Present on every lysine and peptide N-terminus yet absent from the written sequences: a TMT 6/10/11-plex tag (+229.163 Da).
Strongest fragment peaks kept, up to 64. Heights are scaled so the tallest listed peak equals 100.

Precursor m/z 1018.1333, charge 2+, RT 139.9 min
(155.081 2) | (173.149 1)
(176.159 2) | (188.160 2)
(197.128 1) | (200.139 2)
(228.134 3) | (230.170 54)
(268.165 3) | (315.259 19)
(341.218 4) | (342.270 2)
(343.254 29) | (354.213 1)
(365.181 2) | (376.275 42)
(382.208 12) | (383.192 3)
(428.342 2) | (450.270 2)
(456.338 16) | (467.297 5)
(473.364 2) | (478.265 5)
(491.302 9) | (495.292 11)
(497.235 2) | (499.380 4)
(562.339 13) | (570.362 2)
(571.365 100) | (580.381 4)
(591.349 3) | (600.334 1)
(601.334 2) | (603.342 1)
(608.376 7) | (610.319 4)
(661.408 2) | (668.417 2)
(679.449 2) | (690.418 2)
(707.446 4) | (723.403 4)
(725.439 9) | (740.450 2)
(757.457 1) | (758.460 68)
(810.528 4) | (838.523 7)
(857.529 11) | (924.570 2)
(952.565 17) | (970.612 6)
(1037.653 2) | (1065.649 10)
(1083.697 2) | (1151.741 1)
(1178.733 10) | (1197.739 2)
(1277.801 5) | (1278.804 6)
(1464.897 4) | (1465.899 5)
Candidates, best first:
- ILDPGLNILVPVADK [99%]
PTMs: only the fixed ones; Calculated monoisotopic mass: 2034.2495 Da; Explained intensity: 89%; Bonds covered: 14 of 14; Source protein: SD03319p (Stoml2, Q8T3K9); Protein positions: 66-80; Organism: Drosophila melanogaster; Neutral mass: 2034.252 Da
Assigned peaks: 571.365 = b3+ | 758.460 = y5+ | 230.170 = intact tag | 376.275 = y1+ | 343.254 = b1+ | 315.259 = a1+ | 952.565 = b7+ | 456.338 = b2+ | 562.339 = y3+ | 382.208 = internal PGLN | 857.529 = y6+ | 495.292 = internal PGLNI | 1178.733 = b9+ | 1065.649 = b8+ | 491.302 = y2+ | 725.439 = b5+ | 838.523 = b6+ | 608.376 = internal PGLNIL | 970.612 = y7+ | 1278.804 = b10+ M+1 | 1277.801 = b10+ | 1465.899 = y12+ M+1 | 1464.897 = y12+ | 341.218 = internal LNI | 810.528 = a6+ | 268.165 = internal PGL | 228.134 = internal LN | 383.192 = internal LDPG | 428.342 = a2+ | 924.570 = a7+ | 1037.653 = a8+ | 661.408 = y4+ | 1083.697 = y8+ | 1197.739 = y9+ | 200.139 = internal LN-CO | 155.081 = internal PG | 740.450 = y5-H2O+ | 668.417 = b4+ | 197.128 = internal VP

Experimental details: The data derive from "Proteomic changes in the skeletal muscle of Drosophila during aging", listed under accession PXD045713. The sample was sourced from Drosophila melanogaster. Sample conditions: run type: fraction series; strain: w1118; material: thorax (skeletal muscle), male; mixed conditions: age 1 week and 8 weeks; fraction: 7. Digestion enzyme: trypsin. MS2 spectra: HCD, acquired on Orbitrap Fusion.